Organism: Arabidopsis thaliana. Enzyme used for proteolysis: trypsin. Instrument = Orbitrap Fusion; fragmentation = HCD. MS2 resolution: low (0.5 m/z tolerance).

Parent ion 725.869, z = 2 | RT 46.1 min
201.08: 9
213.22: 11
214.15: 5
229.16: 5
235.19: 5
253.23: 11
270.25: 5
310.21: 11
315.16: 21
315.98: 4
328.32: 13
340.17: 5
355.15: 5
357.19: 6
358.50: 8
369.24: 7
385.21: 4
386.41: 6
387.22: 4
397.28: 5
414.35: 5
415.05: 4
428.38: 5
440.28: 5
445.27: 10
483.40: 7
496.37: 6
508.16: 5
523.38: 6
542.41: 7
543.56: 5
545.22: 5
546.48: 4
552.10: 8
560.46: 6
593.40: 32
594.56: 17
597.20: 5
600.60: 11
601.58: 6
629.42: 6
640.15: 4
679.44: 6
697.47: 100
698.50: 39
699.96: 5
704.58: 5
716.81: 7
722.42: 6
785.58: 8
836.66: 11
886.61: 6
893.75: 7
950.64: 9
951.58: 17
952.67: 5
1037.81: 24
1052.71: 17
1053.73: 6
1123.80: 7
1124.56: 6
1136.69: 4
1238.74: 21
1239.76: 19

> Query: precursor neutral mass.
Multiplying (m/z − 1.00728) by 2 gives a neutral mass of 1449.723 Da.

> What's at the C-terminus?
That is histidine (H).

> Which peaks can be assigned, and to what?
y2 253.23, y3 340.17, y5 600.60, y6 697.47, y8 893.75, y9 950.64, y10 1037.81, y11 1136.69, b2 201.08, b3 315.16, b4 414.35, y2-H2O 235.19, y6-H2O 679.44, b4-NH3 397.28, b5-H2O 483.40, a4 386.41, y6 13C 698.50

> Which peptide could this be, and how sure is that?
SLNVSGPVPPYSPH
Posterior probability: 99%
Other possibilities: n/a

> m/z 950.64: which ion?
What appears at m/z 950.64 is y9, namely the last 9 residues (GPVPPYSPH), charge 1+.